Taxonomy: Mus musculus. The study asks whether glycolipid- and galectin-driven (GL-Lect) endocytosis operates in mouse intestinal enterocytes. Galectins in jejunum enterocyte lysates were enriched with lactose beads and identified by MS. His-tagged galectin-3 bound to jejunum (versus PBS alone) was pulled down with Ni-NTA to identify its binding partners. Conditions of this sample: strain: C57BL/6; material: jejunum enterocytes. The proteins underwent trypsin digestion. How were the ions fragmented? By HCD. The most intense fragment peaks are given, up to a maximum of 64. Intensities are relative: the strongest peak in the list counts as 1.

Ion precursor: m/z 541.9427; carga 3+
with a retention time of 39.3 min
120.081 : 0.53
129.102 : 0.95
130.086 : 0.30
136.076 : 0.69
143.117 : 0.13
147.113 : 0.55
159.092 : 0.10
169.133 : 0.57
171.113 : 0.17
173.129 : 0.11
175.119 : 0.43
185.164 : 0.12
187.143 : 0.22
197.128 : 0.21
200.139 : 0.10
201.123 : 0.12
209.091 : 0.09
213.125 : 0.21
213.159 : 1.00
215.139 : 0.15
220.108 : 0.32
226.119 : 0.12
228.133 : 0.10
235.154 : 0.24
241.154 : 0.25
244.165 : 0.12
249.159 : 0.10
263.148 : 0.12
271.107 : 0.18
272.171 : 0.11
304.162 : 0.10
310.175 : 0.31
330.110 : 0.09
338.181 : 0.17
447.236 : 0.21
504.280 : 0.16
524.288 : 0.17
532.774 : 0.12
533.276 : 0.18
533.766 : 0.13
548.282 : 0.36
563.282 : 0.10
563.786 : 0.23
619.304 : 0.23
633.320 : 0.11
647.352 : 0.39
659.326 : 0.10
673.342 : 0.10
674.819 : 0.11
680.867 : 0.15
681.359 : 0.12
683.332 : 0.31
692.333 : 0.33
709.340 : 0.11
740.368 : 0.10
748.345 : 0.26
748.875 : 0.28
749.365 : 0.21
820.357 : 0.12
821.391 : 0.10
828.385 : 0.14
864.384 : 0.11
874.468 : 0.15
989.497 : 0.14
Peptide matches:
1) [Delta:H(2)C(2)]-TLEQHDNIVTHYK (confidence 80%)
Peak identities: 147.113 [y1 +K], 310.175 [y2 +Y], 447.236 [y3 +H], 548.282 [y4 +T], 647.352 [y5 +V], 874.468 [y7 +NI], 989.497 [y8 +D], 563.786 [y9²⁺ +H], 692.333 [y11²⁺ +EQ], 748.875 [y12²⁺ +L], 241.154 [b2 +[Delta:H(2)C(2)]-TL], 864.384 [b7], 129.102 [y1-H2O], 130.086 [y1-NH3], 619.304 [y10-NH3²⁺], 683.332 [y11-H2O²⁺], 740.368 [y12-NH3²⁺], 213.159 [a2], 173.129 [internal VT-CO], 200.139 [internal NI-CO], 201.123 [internal VT], 228.133 [internal NI], 338.181 [internal VTH], 136.076 [imm Y]